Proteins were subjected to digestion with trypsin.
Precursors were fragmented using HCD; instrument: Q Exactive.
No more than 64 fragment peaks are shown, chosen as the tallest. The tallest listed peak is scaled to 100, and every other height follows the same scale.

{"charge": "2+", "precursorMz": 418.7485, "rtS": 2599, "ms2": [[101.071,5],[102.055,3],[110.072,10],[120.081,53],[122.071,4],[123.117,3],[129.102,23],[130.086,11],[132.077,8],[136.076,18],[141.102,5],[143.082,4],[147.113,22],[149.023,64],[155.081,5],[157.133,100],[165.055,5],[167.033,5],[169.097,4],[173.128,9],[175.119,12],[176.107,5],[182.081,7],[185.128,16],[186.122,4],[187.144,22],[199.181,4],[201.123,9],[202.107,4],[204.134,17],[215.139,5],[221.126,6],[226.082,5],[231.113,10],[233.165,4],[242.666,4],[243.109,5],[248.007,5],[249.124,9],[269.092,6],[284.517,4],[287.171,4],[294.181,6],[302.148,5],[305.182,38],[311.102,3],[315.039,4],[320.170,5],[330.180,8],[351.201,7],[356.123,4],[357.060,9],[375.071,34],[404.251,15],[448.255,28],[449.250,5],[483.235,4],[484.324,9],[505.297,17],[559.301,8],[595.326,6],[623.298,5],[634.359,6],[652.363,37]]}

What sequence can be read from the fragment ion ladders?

The neutral mass of the precursor (m/z 418.7485, 2+) is 835.482 Da.

y-ion series, C-terminus onward, starting at 19.018 (water plus a proton):
y1 147.113: +128.095 = K
y2 204.134: +57.021 = G
y3 305.182: +101.048 = T
y4 404.251: +99.069 = V
y5 505.297: +101.046 = T
y6 652.363: +147.066 = F
Delta (MH+ - last y): 184.13 = a gap (could be A + L/I, in either order)

That gives [gap 184.13]FTVTGK; these steps do not settle the rest.

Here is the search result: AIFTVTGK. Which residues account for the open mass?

184.13 = AI (calculated 184.121)
Total: 835.480 Da calculated, 835.482 Da from the precursor.

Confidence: 0.99
Assignments: [(120.081, "imm F"), (129.102, "y1-H2O"), (130.086, "y1-NH3"), (147.113, "y1"), (157.133, "a2"), (173.128, "TV-CO internal"), (185.128, "b2"), (186.122, "y2-H2O"), (201.123, "TV internal"), (204.134, "y2"), (221.126, "FT-CO internal"), (231.113, "FT-H2O internal"), (249.124, "FT internal"), (287.171, "y3-H2O"), (305.182, "y3"), (404.251, "y4"), (505.297, "y5"), (634.359, "y6-H2O"), (652.363, "y6")]